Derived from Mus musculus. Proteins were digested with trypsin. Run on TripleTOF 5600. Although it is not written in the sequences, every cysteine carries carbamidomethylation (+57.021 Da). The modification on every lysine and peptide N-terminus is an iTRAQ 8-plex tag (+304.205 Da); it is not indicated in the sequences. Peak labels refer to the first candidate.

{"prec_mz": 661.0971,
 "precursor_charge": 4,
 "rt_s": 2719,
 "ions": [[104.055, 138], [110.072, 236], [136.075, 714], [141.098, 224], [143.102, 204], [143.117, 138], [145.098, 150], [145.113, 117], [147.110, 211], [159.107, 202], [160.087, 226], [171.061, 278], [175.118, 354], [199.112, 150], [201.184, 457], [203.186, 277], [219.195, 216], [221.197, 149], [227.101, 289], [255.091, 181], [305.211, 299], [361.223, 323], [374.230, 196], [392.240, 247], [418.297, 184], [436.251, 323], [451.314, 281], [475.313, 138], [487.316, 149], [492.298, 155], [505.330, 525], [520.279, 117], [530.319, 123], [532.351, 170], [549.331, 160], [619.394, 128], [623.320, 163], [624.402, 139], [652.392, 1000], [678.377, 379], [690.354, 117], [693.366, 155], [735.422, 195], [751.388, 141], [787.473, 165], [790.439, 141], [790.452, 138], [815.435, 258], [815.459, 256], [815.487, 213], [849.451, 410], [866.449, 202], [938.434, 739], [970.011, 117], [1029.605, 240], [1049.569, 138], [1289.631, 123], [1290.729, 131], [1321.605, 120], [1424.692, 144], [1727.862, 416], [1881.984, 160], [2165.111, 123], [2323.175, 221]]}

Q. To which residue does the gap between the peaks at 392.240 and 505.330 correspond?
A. A gap of 113.090 fits leucine or isoleucine (L/I), residue mass 113.084.

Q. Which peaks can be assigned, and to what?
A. y1+ 175.118, y3+ 361.223, y5+ 623.320, y8+ 938.434, y10++ 751.388, y12+ 1727.862, b1+ 392.240, b2+ 505.330, b3+ 652.392, b4+ 815.459, b2-H2O+ 487.316, a3+ 624.402, int(PEMK) 790.439, imm(M) 104.055, imm(Y) 136.075, whole tag 305.211

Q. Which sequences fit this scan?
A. SIFYVPEMKPSMFDVSR (highly likely)